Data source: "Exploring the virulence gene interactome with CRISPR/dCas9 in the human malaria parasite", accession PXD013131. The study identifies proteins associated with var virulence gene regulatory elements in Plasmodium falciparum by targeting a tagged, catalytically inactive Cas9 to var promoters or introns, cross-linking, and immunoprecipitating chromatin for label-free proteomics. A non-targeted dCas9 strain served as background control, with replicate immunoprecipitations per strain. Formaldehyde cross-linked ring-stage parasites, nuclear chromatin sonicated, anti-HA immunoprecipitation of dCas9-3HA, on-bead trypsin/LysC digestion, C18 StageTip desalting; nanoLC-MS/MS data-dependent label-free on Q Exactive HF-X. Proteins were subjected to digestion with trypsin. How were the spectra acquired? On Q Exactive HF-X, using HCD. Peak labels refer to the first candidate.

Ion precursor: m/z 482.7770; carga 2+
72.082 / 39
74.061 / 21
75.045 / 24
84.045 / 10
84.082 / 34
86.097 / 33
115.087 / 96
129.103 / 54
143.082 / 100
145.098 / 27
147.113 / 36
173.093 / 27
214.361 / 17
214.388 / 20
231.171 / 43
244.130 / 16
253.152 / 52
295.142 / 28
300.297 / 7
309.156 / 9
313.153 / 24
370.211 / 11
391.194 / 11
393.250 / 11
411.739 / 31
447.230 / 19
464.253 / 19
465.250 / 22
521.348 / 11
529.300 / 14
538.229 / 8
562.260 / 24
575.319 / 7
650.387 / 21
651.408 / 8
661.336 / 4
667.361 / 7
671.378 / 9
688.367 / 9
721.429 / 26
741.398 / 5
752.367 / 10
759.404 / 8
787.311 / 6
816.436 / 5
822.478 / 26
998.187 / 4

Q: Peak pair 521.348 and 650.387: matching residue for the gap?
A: That is a gap of 129.039, so it matches glutamate (E) (residue mass 129.043).

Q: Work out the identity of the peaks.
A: 143.082 b2, 115.087 a2, 129.103 y1-H2O, 72.082 V immonium, 147.113 y1, 84.082 K-NH3 immonium, 411.739 y7(2+), 145.098 int AT-CO, 173.093 int AT, 822.478 y7, 721.429 y6, 74.061 T immonium, 650.387 y5, 244.130 b3, 393.250 y3, 521.348 y4, 84.045 E-H2O immonium, 671.378 b7

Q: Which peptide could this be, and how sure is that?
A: AATAEKVFK (0.99)

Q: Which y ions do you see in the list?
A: y1, y3, y4, y5, y6 and y7.

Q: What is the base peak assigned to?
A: For m/z 143.082, the assignment is b2: the first 2 residues (AA), charge 1+.

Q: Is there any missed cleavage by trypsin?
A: After K6; 1 in total.